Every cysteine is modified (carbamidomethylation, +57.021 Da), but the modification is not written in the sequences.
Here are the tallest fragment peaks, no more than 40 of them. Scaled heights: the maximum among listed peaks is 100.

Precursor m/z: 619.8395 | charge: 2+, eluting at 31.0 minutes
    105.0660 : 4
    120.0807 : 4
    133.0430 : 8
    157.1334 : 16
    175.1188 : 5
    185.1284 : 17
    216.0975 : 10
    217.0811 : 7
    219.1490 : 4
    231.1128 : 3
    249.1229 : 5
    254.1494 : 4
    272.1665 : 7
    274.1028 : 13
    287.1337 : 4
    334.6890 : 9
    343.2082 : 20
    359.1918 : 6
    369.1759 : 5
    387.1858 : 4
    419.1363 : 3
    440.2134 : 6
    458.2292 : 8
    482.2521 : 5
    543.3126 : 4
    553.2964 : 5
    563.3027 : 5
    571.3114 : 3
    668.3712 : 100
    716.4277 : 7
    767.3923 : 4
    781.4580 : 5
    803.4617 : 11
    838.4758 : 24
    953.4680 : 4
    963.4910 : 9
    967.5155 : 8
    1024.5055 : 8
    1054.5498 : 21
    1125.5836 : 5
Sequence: LASEGLPIDAPR
Confidence in the match: 99%
Other possibilities: none close
Chemical formula: C54H91N15O18
Calculated mass: 1237.6667 Da
Error: -1.8 ppm
Bond coverage: 10 of 11
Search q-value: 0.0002
Source protein: Acetyl-coA carboxylase (BN1205_071180, V4YZX5)
Order not fixed by the main ion series: S3-E4
Peak annotations: 175.1188 -> y1 +R, 272.1665 -> y2 +P, 343.2082 -> y3 +A, 334.6890 -> y6^2+ +PID, 838.4758 -> y8 +GL, 1054.5498 -> y10 +SE, 1125.5836 -> y11 +A, 563.3027 -> y11^2+, 185.1284 -> b2 +LA, 458.2292 -> b5 +SEG, 571.3114 -> b6 +L, 668.3712 -> b7 +P, 781.4580 -> b8 +I, 967.5155 -> b10 +DA, 254.1494 -> b3-H2O, 440.2134 -> b5-H2O, 553.2964 -> b6-H2O, 157.1334 -> a2, 543.3126 -> a6, 217.0811 -> SE internal, 274.1028 -> SEG internal, 387.1858 -> SEGL internal

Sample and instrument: The sample material stems from Toxoplasma gondii RH. Conditions of this sample: strain: RH Δku80 TATi; material: tachyzoites; treatment: biotin; dose: 150 µM; time: 24 h; medium: ED1 medium in human foreskin fibroblasts; extract: streptavidin pulldown. The protease used was trypsin. Data acquired on Q Exactive.